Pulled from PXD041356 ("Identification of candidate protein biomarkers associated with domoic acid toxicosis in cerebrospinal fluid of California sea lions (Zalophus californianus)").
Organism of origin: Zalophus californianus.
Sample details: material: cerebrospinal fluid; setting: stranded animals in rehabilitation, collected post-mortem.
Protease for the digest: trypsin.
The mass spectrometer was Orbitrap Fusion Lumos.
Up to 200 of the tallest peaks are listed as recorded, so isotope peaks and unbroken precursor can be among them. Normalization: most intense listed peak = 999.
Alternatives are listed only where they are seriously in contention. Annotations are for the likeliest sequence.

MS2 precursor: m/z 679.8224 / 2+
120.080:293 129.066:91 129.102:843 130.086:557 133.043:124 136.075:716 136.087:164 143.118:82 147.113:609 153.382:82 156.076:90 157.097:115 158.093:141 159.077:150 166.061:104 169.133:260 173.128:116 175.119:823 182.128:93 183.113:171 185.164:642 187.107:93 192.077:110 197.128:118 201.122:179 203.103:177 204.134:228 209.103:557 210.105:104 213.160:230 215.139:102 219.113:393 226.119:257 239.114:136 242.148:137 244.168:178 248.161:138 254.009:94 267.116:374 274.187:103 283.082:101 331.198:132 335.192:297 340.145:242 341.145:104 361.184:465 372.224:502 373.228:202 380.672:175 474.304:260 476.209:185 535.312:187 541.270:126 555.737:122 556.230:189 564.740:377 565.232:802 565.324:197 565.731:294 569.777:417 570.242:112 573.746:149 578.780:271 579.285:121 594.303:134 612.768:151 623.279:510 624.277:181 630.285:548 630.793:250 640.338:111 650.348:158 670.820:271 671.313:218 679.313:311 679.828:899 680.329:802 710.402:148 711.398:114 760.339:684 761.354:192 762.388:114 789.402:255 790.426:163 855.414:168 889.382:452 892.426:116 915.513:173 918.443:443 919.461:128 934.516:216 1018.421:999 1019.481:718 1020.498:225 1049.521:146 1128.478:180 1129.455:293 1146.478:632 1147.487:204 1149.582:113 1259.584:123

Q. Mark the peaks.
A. 175.12 (y1); 361.18 (y3); 476.21 (y4); 623.28 (y5); 760.34 (y6); 380.67 (y6++); 889.38 (y7); 1018.42 (y8); 1146.48 (y9); 573.75 (y9++); 630.29 (y10++); 213.16 (b2); 158.09 (y1-NH3); 1128.48 (y9-H2O); 1129.46 (y9-NH3); 564.74 (y9-H2O++); 565.23 (y9-NH3++); 185.16 (a2); 670.82 (prec-H2O++); 671.31 (prec-NH3++); 120.08 (imm. F); 565.73 (y9-NH3++ 13C); 624.28 (y5 13C); 1147.49 (y9 13C)

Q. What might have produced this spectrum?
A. VLQEEHFDADR (99%)

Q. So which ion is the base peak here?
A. For m/z 1018.421, the assignment is y8: the last 8 residues (EEHFDADR), charge 1+.

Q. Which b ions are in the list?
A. b2.

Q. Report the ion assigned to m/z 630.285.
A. The ion y10++ gives the peak at m/z 630.285; it corresponds to the last 10 residues (LQEEHFDADR), charge 2+.

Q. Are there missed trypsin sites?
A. Count: 0.